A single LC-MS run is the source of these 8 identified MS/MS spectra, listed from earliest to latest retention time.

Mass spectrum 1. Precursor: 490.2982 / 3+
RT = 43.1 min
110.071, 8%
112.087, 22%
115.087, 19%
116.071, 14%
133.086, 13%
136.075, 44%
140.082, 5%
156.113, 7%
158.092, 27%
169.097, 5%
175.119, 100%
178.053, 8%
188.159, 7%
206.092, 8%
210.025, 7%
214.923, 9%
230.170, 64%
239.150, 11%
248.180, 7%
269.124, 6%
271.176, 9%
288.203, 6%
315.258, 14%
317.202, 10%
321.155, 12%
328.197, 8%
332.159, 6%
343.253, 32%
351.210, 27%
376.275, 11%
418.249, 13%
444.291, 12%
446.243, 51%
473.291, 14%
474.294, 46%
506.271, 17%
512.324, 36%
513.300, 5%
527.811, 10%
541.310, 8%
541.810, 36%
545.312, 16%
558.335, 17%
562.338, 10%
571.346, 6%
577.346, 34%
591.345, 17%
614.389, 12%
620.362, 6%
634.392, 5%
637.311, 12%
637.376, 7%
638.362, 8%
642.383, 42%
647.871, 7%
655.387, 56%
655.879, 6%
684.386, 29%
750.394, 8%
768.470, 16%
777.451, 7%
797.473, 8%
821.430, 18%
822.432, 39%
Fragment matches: 175.119: y1+ +R, 288.203: y2+ +L, 444.291: y4+ +GV, 558.335: y5+ +N, 655.387: y6+ +P, 328.197: y6++, 768.470: y7+ +L, 512.324: y9++ +VR, 317.202: b1+ +[TMT6plex]-S, 446.243: b2+ +E, 545.312: b3+ +V, 351.210: b4++ +R, 513.300: b7++ +LPN, 541.810: b8++ +G, 591.345: b9++ +V, 158.092: y1-NH3+, 271.176: y2-NH3+, 541.310: y5-NH3+, 638.362: y6-NH3+, 684.386: b4-NH3+, 797.473: b5-NH3+, 418.249: a2+, 269.124: PNG internal, 112.087: immonium R-NH3, 230.170: tag ion
Candidate sequences:
#1 [TMT6plex]-SEVRLPNGVLR (prob. 99%)

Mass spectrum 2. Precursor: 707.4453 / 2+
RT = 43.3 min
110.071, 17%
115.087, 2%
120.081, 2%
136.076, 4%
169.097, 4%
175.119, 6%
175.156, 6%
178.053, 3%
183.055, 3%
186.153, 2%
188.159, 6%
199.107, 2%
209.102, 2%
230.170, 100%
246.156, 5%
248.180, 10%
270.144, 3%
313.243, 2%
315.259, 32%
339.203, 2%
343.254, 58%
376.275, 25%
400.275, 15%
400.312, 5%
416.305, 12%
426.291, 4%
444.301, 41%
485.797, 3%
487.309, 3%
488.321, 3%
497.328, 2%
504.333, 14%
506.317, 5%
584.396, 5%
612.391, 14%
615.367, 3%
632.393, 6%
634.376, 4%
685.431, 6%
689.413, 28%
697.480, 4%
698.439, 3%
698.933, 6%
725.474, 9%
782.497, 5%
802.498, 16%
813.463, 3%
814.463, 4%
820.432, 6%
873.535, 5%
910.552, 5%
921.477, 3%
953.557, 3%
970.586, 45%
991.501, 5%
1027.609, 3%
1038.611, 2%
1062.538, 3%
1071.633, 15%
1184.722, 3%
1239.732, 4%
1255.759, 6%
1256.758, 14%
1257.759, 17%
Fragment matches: 376.275: y1+ +K[TMT6plex], 504.333: y2+ +Q, 632.393: y3+ +Q, 689.413: y4+ +G, 802.498: y5+ +L, 873.535: y6+ +A, 970.586: y7+ +P, 485.797: y7++, 1071.633: y8+ +T, 343.254: b1+ +[TMT6plex]-L, 444.301: b2+ +T, 612.391: b4+ +PA, 725.474: b5+ +L, 782.497: b6+ +G, 910.552: b7+ +Q, 1038.611: b8+ +Q, 487.309: y2-NH3+, 615.367: y3-NH3+, 953.557: y7-NH3+, 426.291: b2-H2O+, 315.259: a1+, 416.305: a2+, 584.396: a4+, 697.480: a5+, 698.439: p-H2O++, 698.933: p-NH3++, 169.097: PA internal, 199.107: TP internal, 270.144: TPA internal, 339.203: PALG internal, 230.170: tag ion
Candidate sequences:
#1 [TMT6plex]-LTPALGQQK[TMT6plex] (prob. 99%)

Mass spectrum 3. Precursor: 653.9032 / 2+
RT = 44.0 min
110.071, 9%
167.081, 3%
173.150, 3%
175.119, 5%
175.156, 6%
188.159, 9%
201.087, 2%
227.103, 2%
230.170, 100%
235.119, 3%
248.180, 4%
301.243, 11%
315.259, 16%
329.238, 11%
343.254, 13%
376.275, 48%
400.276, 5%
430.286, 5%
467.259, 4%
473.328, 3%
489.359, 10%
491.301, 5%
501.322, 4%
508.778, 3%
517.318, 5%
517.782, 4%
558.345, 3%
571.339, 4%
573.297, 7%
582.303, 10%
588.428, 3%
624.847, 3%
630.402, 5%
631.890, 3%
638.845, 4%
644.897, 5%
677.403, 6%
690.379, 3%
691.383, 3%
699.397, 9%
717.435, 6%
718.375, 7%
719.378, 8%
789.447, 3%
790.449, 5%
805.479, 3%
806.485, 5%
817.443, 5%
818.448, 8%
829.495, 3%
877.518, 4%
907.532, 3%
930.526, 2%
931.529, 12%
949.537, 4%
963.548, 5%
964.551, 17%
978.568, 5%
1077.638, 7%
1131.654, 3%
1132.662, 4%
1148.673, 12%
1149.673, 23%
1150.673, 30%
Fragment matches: 376.275: y1+ +K[TMT6plex], 489.359: y2+ +I, 588.428: y3+ +V, 805.479: y5+ +GC[Carbamidomethyl], 963.548: y7+ +GT, 343.254: b1+ +[TMT6plex]-I, 400.276: b2+ +G, 501.322: b3+ +T, 558.345: b4+ +G, 718.375: b5+ +C[Carbamidomethyl], 817.443: b6+ +V, 930.526: b7+ +I, 315.259: a1+, 473.328: a3+, 690.379: a5+, 789.447: a6+, 230.170: tag ion, 691.383: a5+ isotope, 719.378: b5+ isotope, 790.449: a6+ isotope, 818.448: b6+ isotope, 964.551: y7+ isotope
Candidate sequences:
#1 [TMT6plex]-IGTGC[Carbamidomethyl]VIK[TMT6plex] selected as M+1 (prob. 90%)
Likely co-fragmented peptide: [TMT6plex]-VTATITDK[TMT6plex], 2+, precursor 653.90. Ions: 430.286: b2+, 491.301: y2+, 806.485: y5+, 877.518: y6+, 931.529: b7+, 978.568: y7+

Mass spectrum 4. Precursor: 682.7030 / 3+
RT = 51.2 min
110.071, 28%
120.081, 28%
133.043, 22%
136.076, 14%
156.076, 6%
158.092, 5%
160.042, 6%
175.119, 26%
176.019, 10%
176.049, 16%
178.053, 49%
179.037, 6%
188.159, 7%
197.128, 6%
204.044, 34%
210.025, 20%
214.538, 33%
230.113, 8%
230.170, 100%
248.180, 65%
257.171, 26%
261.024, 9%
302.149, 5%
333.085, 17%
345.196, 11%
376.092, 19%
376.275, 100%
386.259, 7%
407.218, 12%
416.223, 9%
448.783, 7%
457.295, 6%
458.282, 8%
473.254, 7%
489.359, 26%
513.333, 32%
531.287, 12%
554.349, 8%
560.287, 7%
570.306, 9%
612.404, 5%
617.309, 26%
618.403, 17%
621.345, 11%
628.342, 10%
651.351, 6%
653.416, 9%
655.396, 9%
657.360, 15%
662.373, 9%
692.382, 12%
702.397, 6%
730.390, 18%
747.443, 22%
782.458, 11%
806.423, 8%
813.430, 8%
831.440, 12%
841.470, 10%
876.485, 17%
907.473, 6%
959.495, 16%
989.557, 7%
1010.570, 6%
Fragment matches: 376.275: y1+ +K[TMT6plex], 513.333: y2+ +H, 257.171: y2++, 612.404: y3+ +V, 841.470: y5+ +ND, 560.287: b3+ +[TMT6plex]-NSE, 617.309: b4+ +G, 730.390: b5+ +L, 831.440: b6+ +T, 959.495: b7+ +Q, 813.430: b6-H2O+, 702.397: a5+, 110.071: immonium H, 120.081: immonium F, 230.170: tag ion
Candidate sequences:
#1 [TMT6plex]-NSEGLTQVFNDVHK[TMT6plex] (prob. 99%)

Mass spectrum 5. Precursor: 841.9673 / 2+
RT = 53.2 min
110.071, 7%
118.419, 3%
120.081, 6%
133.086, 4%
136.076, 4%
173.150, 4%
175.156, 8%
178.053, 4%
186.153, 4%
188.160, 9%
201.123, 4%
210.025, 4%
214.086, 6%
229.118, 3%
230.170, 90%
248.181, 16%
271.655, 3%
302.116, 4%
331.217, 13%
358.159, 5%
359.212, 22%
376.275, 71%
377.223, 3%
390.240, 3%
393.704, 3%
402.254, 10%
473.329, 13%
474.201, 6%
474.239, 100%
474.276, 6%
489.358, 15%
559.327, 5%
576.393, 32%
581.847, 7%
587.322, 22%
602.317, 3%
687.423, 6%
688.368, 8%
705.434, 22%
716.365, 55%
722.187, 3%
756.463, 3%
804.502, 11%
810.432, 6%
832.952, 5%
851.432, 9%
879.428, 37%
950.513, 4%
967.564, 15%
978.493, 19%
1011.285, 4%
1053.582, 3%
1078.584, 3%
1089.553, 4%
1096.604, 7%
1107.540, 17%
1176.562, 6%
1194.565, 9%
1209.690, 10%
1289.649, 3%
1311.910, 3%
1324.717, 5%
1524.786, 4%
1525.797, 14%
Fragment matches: 376.275: y1+ +K[TMT6plex], 489.358: y2+ +I, 576.393: y3+ +S, 705.434: y4+ +E, 804.502: y5+ +V, 967.564: y6+ +Y, 1096.604: y7+ +E, 1209.690: y8+ +I, 1324.717: y9+ +D, 359.212: b1+ +[TMT6plex]-E, 474.239: b2+ +D, 587.322: b3+ +I, 716.365: b4+ +E, 879.428: b5+ +Y, 978.493: b6+ +V, 1107.540: b7+ +E, 1194.565: b8+ +S, 687.423: y4-H2O+, 1176.562: b8-H2O+, 1289.649: b9-H2O+, 331.217: a1+, 559.327: a3+, 688.368: a4+, 851.432: a5+, 832.952: p-H2O++, 201.123: SI internal, 229.118: DI internal, 358.159: DIE internal, 136.076: immonium Y, 230.170: tag ion
Candidate sequences:
#1 [TMT6plex]-EDIEYVESIK[TMT6plex] (prob. 99%)

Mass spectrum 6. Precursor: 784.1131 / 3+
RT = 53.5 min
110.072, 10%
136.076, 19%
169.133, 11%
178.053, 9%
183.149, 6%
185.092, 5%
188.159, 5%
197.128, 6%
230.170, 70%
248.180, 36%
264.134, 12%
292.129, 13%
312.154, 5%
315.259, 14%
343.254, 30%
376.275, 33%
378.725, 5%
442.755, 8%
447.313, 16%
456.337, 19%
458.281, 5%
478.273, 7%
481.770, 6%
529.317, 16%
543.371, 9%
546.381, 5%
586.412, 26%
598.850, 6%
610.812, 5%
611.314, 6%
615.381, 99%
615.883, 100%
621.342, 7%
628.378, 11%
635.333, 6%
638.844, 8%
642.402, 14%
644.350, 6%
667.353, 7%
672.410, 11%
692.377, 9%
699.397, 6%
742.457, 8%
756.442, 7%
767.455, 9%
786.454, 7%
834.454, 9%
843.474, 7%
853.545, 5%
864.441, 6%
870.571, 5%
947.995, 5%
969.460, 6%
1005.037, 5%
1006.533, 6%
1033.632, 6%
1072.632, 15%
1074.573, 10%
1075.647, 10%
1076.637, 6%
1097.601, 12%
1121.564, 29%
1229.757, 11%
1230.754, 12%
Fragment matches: 376.275: y1+ +K[TMT6plex], 586.412: y3+ +PL, 870.571: y6+ +GAR, 1033.632: y7+ +Y, 1229.757: y9+ +PV, 615.381: y9++, 947.995: y15++, 343.254: b1+ +[TMT6plex]-L, 456.337: b2+ +L, 543.371: b3+ +S, 672.410: b4+ +E, 786.454: b5+ +N, 843.474: b6+ +G, 1006.533: b7+ +Y, 1121.564: b8+ +D, 853.545: y6-NH3+, 315.259: a1+, 292.129: YGA internal, 312.154: DPV internal, 644.350: PVYGAR internal, 136.076: immonium Y, 230.170: tag ion, 615.883: y9++ isotope, 1230.754: y9+ isotope
Candidate sequences:
#1 [TMT6plex]-LLSENGYDPVYGARPLK[TMT6plex] (prob. 99%)

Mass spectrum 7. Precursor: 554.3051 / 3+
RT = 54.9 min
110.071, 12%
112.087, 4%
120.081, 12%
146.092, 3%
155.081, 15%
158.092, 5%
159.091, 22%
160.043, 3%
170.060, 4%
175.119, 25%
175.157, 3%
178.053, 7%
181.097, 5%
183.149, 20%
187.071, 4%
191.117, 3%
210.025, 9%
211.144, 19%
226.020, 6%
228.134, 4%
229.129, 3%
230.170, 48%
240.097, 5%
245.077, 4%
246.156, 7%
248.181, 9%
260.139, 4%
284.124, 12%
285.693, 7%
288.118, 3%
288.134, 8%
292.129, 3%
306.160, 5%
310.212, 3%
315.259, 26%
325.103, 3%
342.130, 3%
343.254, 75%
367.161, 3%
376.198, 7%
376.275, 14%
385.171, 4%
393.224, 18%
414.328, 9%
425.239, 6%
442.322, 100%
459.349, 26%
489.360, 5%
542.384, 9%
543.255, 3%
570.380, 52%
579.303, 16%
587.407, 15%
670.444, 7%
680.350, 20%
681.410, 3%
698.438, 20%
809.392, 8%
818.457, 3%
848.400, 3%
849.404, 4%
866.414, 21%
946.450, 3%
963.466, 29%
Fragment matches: 175.119: y1+ +R, 246.156: y2+ +A, 393.224: y3+ +F, 579.303: y4+ +W, 680.350: y5+ +T, 809.392: y6+ +E, 866.414: y7+ +G, 963.466: y8+ +P, 343.254: b1+ +[TMT6plex]-I, 442.322: b2+ +V, 570.380: b3+ +Q, 698.438: b4+ +Q, 158.092: y1-NH3+, 229.129: y2-NH3+, 376.198: y3-NH3+, 848.400: y7-H2O+, 681.410: b4-NH3+, 315.259: a1+, 414.328: a2+, 542.384: a3+, 670.444: a4+, 155.081: PG internal, 187.071: GE internal, 228.134: VQ internal, 260.139: TW-CO internal, 284.124: PGE internal, 288.118: GET internal, 288.134: TW internal, 385.171: PGET internal, 112.087: immonium R-NH3, 120.081: immonium F, 159.091: immonium W, 230.170: tag ion
Candidate sequences:
#1 [TMT6plex]-IVQQPGETWFAR (prob. 99%)

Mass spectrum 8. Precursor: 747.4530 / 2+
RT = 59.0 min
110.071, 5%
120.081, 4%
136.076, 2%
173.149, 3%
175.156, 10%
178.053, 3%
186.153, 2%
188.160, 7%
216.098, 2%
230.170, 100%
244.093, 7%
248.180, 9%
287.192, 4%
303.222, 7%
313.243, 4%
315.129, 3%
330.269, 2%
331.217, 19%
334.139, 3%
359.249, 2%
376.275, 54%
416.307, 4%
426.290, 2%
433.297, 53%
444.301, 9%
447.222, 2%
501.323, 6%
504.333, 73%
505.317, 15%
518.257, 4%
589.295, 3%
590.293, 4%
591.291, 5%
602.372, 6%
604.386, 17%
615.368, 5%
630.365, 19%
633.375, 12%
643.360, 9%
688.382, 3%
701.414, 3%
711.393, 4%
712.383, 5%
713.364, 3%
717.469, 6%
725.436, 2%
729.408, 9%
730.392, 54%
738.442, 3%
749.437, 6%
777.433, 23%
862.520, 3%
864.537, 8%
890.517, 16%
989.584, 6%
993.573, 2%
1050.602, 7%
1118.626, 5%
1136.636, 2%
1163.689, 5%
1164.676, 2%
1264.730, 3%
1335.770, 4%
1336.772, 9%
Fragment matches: 376.275: y1+ +K[TMT6plex], 505.317: y2+ +E, 604.386: y3+ +V, 717.469: y4+ +I, 864.537: y5+ +F, 993.573: y6+ +E, 1050.602: y7+ +G, 1163.689: y8+ +L, 331.217: b1+ +[TMT6plex]-T, 444.301: b2+ +L, 501.323: b3+ +G, 630.365: b4+ +E, 777.433: b5+ +F, 890.517: b6+ +I, 989.584: b7+ +V, 1118.626: b8+ +E, 359.249: y1-NH3+, 426.290: b2-H2O+, 303.222: a1+, 416.307: a2+, 602.372: a4+, 749.437: a5+, 862.520: a6+, 738.442: p-H2O++, 334.139: GEF internal, 447.222: LGEF internal, 120.081: immonium F, 230.170: tag ion
Candidate sequences:
#1 [TMT6plex]-TLGEFIVEK[TMT6plex] (prob. 99%)

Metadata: Digest: trypsin.